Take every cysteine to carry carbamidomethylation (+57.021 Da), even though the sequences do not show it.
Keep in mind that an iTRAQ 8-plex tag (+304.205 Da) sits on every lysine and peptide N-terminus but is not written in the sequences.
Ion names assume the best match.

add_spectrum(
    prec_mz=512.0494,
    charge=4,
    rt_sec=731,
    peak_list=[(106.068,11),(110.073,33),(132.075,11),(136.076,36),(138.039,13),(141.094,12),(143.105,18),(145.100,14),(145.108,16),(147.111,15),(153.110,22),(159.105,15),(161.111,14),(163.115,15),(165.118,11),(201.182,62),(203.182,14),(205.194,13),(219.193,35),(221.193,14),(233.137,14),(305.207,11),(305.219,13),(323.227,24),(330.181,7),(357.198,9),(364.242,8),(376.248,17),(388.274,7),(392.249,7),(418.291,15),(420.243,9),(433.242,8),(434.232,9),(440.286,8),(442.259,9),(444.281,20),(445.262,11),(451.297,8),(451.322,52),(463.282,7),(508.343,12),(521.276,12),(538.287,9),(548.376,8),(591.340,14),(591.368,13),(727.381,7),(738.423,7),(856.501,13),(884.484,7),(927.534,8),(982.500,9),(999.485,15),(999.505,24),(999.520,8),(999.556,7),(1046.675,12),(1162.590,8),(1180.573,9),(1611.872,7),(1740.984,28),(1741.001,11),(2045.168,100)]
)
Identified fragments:
451.322 y1
1046.675 y3
884.484 b4
999.520 b5
1162.590 b6
738.423 b3-NH3
434.232 b4-NH3^2
982.500 b5-NH3
856.501 a4
136.076 Imm-Y
Call: RFFEDYKK
P(correct): 90%
Also possible: none
Chemical formula: C75[13C]21H149N22[15N]3O23 | Share of listed intensity explained: 16% | Bond coverage: 4 of 7 | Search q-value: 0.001 | Observed mass: 2044.168 Da

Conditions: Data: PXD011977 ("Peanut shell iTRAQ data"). This one is from Arachis hypogaea. Conditions of this sample: run type: fraction series; material: shell; extract: high-pH reversed-phase peptide fraction; itraq channels: mixed treatment conditions. Proteolysis was carried out with trypsin. MS instrument: TripleTOF 5600.